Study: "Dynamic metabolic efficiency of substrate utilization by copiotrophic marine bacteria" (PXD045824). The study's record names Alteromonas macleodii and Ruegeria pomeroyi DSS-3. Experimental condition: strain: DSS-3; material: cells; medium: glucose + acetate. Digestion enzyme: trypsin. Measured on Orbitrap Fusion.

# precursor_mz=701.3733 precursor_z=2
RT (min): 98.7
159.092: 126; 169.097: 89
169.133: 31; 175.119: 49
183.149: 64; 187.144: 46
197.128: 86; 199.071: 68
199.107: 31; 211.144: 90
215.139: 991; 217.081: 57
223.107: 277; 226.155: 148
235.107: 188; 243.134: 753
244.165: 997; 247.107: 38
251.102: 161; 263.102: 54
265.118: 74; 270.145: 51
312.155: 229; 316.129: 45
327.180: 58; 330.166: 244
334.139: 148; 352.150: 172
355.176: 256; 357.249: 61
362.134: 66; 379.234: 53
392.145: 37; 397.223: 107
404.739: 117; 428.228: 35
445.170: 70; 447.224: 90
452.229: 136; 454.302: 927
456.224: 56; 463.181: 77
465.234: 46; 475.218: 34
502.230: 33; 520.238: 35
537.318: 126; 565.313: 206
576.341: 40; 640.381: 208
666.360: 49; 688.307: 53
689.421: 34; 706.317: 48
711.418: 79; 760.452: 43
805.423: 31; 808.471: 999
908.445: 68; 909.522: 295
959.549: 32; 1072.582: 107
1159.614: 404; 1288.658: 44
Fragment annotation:
- imm. W, 159.092
- internal PA, 169.097
- internal PL-CO, 183.149
- internal ES-H2O, 199.071
- internal TP, 199.107
- internal PL, 211.144
- a2, 215.139
- internal ES, 217.081
- internal SY-CO, 223.107
- y2-H2O, 226.155
- b2, 243.134
- y2, 244.165
- internal YT-H2O, 247.107
- internal SY, 251.102
- internal YT, 265.118
- internal TPA, 270.145
- b3-H2O, 312.155
- b3, 330.166
- internal SYT-H2O, 334.139
- internal SYT, 352.150
- internal PAW, 355.176
- y3, 357.249
- internal WPL, 397.223
- y7^2, 404.739
- internal PAWP, 452.229
- y4, 454.302
- internal TPAW, 456.224
- b4-H2O, 475.218
- internal PAWPL, 565.313
- y5, 640.381
- y6, 711.418
- y7, 808.471
- y8, 909.522
- y9, 1072.582
- y10, 1159.614
- y11, 1288.658
First choice: LESYTPAWPLPK 0.99
PTMs: none
Formula: C68H100N14O18
Monoisotopic mass: 1400.7340 Da
Precursor error: -1.4 ppm
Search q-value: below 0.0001
Protein match: phosphoserine transaminase (SPO3354, Q5LN58)
Location: 222-233
Measured neutral mass: 1400.732 Da